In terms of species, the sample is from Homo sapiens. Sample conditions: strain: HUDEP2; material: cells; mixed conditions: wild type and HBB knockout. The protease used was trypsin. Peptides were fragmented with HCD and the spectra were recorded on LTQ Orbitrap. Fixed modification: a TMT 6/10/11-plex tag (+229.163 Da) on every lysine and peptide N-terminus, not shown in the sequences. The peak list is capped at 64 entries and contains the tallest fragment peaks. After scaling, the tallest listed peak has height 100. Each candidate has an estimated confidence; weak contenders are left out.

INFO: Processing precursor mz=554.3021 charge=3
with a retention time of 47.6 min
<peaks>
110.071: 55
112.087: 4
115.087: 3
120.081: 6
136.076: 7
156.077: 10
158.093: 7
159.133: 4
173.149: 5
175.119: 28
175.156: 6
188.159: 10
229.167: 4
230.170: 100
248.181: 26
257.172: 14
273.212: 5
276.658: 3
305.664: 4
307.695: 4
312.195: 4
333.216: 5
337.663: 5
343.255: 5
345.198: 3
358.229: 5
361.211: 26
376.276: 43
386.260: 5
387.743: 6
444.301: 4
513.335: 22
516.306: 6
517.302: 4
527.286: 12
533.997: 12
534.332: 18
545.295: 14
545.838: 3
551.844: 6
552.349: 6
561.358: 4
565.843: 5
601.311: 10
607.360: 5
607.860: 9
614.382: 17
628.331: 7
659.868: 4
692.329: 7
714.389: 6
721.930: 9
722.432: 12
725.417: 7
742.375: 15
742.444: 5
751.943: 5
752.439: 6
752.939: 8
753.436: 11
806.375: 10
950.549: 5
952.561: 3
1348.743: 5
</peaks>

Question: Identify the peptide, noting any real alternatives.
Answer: MPSM(ox)NIQTHK
Certainty: 99%

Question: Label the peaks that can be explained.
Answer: 230.17 [cleaved tag], 110.07 [imm(H)], 376.28 [y1], 361.21 [b1], 513.34 [y2], 614.38 [y3], 742.38 [b5-64], 545.30 [b3], 257.17 [y2^2], 527.29 [b3-18], 806.38 [b5], 725.42 [y4-17], 628.33 [b4-64], 692.33 [b4], 333.22 [a1], 742.44 [y4], 307.70 [y3^2], 517.30 [a3]

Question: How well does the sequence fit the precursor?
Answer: From the calculated m/z, 554.3020, an error of +0.1 ppm follows.

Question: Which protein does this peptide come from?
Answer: Neuroblast differentiation-associated protein AHNAK (AHNAK, Q09666), residues 1569 to 1578.

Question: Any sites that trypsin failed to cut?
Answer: Missed sites: 0.

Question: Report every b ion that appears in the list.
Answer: b1, b3, b4 and b5.